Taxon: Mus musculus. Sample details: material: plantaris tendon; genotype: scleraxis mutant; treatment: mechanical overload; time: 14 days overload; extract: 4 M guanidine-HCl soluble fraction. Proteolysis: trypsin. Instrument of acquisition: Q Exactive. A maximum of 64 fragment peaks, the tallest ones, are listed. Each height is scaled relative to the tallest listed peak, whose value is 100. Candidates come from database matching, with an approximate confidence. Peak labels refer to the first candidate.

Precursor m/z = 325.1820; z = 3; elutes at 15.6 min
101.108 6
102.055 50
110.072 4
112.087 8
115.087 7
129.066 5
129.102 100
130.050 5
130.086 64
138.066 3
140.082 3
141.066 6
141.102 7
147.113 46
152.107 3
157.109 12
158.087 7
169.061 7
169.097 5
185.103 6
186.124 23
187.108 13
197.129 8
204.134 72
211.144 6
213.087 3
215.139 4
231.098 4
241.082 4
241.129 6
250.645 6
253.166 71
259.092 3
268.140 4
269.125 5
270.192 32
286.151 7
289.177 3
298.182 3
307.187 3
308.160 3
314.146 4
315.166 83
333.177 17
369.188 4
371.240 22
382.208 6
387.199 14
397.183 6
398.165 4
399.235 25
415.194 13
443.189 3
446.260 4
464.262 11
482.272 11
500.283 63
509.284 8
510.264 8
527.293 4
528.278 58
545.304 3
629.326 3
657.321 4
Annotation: y1 +K = 147.113; y2 +G = 204.134; y3 +E = 333.177; y4 +I = 446.260; b2 +LR = 270.192; b3 +E = 399.235; b4 +E = 528.278; y1-18 = 129.102; y1-17 = 130.086; y2-18 = 186.124; y2-17 = 187.108; y3-18 = 315.166; y3-18^2 = 158.087; b2-17 = 253.166; b3-17 = 382.208; b4-18 = 510.264; a3 = 371.240; a4 = 500.283; EE-28 internal = 231.098; EE-18 internal = 241.082; EE internal = 259.092; RE-18 internal = 268.140; RE internal = 286.151; REE-18 internal = 397.183; REE internal = 415.194; Imm-K = 101.108; Imm-E = 102.055; Imm-R-17 = 112.087
Peptide candidates:
* LREEIEGK (prob. 99%)
Modifications: none
Theoretical neutral mass: 972.5240 Da
Error: +0.2 ppm
Cleavages seen: 6 of 7
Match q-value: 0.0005
From protein: Periostin (Postn, Q62009)
Protein positions: 124-131
Organism: Mus musculus
Order taken from the database: L1-R2